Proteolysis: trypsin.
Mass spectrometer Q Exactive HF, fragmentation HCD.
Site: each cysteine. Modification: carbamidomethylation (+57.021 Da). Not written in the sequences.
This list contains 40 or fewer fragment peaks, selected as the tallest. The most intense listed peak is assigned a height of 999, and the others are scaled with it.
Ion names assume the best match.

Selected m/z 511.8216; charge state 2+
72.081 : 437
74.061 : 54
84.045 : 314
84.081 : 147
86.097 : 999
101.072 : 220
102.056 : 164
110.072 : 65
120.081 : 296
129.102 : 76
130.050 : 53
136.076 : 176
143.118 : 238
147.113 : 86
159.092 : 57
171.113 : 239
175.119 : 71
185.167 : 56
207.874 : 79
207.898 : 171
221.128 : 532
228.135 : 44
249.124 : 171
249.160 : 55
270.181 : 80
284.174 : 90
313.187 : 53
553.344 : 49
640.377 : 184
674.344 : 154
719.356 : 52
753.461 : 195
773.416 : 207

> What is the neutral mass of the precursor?
1021.629 Da [(m/z − 1.00728) × 2].

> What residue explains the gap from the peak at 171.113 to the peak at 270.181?
Subtraction gives 99.068, which matches the residue mass of valine (V) (99.068).

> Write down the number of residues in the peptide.
Residues: 10.

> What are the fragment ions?
mz,ion
147.113,y1
284.174,y2
553.344,y5
640.377,y6
753.461,y7
171.113,b2
270.181,b3
129.102,y1-H2O
143.118,a2
72.081,V immonium
84.081,K-NH3 immonium
86.097,L/I immonium
110.072,H immonium

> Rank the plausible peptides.
GLVLSGVLHK - 0.99

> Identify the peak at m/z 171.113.
The ion observed at m/z 171.113 is b2. It represents the first 2 residues (GL), charge 1+.

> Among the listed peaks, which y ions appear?
y1, y2, y5, y6 and y7.